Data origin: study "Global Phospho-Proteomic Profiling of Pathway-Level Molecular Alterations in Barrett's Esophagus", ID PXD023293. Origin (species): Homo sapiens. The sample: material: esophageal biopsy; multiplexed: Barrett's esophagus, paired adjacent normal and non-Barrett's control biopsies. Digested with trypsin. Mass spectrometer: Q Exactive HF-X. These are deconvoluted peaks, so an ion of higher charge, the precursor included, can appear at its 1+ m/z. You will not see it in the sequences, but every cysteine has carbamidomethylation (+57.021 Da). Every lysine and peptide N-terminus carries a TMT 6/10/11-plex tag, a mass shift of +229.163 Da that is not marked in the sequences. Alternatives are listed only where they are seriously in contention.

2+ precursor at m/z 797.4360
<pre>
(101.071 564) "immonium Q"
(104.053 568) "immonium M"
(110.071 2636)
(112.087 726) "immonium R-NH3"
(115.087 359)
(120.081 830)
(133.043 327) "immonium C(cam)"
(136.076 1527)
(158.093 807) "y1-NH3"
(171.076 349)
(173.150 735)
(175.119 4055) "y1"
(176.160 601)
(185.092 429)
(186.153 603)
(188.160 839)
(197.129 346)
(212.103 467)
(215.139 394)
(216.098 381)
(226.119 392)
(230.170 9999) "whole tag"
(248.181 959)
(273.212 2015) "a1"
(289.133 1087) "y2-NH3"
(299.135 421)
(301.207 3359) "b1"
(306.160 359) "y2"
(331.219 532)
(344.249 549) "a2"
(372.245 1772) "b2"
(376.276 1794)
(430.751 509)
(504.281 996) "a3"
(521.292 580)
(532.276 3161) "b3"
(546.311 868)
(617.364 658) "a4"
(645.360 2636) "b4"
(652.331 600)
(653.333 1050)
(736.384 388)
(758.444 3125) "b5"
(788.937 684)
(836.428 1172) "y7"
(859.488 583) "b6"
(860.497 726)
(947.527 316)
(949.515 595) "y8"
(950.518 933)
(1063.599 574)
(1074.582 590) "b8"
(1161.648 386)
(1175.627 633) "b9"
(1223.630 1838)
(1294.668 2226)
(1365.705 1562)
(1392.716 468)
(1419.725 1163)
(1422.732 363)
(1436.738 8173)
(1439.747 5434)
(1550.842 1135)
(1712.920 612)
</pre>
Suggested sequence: AACILTSQTLMR 0.99
Mods: only the fixed ones
Formula: C64[13C]4H121N18[15N]O20S2
Precursor error: -0.4 ppm
Backbone bonds with an ion: 10 of 11
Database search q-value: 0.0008
Source protein: Disco-interacting protein 2 homolog B (DIP2B, Q9P265)
Residues: 1100-1111
Precursor neutral mass: 1592.857 Da
Residues the ladder does not order: S7-Q8